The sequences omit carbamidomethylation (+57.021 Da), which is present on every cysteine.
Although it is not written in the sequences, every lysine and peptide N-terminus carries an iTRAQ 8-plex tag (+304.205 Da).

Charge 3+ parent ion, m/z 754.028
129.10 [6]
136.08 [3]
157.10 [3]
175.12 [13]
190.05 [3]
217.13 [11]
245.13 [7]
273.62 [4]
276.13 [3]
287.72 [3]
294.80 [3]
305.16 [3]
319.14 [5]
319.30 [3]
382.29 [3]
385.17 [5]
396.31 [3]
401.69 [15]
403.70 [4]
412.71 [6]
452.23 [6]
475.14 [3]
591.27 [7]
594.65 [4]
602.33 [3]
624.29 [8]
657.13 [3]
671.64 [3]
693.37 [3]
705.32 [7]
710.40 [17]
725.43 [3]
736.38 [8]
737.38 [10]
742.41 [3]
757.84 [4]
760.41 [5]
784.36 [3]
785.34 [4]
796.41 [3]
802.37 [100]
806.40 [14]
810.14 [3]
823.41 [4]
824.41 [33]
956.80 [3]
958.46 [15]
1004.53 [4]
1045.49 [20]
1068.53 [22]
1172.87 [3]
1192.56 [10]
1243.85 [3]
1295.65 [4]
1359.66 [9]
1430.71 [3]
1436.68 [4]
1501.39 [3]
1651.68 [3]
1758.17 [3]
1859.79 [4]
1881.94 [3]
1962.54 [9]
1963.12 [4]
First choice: GM(ox)DLSPFFSGVPNTAEDR, probability 99%
Modifications: oxidation on M2; Formula: C91[13C]7H150N25[15N]O33S; Theoretical neutral mass: 2259.0785 Da
Ions assigned: 129.10 int. GV-28 | 157.10 int. GV | 175.12 y1 | 217.13 int. PF-28 | 245.13 int. PF | 401.69 y7(2+) | 591.27 y5 | 624.29 b3 | 705.32 y6 | 737.38 b4 | 760.41 b5-64 | 784.36 y7-18 | 785.34 y7-17 | 796.41 a5 | 802.37 y7 | 806.40 b5-18 | 824.41 b5 | 958.46 y9 | 1004.53 b7-64 | 1045.49 y10 | 1068.53 b7 | 1192.56 y11 | 1295.65 b10-64 | 1359.66 b10 | 1436.68 y13

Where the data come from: The material is from Phaeodactylum tricornutum. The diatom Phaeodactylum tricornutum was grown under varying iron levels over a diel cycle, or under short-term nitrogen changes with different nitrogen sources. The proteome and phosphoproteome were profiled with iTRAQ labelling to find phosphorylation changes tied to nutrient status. Experimental condition: material: cells; fraction: fraction 4. Data acquired on LTQ Orbitrap Velos.